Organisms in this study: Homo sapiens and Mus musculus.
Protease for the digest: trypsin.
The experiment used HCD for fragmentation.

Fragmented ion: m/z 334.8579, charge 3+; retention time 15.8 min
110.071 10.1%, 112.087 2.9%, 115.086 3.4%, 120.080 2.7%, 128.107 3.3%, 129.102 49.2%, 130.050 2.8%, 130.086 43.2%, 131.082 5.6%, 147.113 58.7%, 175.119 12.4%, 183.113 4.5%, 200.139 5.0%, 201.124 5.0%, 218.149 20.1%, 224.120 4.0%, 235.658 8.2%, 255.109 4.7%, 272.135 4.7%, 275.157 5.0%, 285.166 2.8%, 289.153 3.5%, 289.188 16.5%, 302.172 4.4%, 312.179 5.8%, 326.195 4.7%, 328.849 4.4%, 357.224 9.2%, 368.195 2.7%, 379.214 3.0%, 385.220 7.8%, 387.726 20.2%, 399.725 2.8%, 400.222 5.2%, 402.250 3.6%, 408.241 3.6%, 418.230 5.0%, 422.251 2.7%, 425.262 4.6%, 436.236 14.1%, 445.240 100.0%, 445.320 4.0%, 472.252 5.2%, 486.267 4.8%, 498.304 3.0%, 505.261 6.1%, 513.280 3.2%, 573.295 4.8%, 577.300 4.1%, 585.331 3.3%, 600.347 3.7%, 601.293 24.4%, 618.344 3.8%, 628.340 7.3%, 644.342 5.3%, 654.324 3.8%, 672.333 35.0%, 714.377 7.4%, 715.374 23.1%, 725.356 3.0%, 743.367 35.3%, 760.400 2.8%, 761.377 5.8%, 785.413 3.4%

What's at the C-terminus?
The residue is lysine (K).

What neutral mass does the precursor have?
Computed: 1001.552 Da. Method: (m/z − 1.00728) × 3.

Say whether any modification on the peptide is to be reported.
Negative.

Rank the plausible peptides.
LDRLSEAAK
Est. probability: 0.99
Other contenders: nothing close

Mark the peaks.
147.113 is y1 | 218.149 is y2 | 289.188 is y3 | 418.230 is y4 | 505.261 is y5 | 618.344 is y6 | 387.726 is y7^2 | 445.240 is y8^2 | 385.220 is b3 | 498.304 is b4 | 585.331 is b5 | 714.377 is b6 | 785.413 is b7 | 129.102 is y1-H2O | 130.086 is y1-NH3 | 200.139 is y2-H2O | 400.222 is y4-H2O | 379.214 is y7-NH3^2 | 436.236 is y8-H2O^2 | 368.195 is b3-NH3 | 201.124 is a2 | 357.224 is a3 | 328.849 is parent-H2O^3 | 272.135 is int(DR) | 472.252 is int(DRLS) | 486.267 is int(RLSE) | 112.087 is imm(R-NH3)

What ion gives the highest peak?
The ion y8^2 accounts for m/z 445.240: the last 8 residues (DRLSEAAK), charge 2+.

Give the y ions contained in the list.
y1, y2, y3, y4, y5, y6, y7 and y8.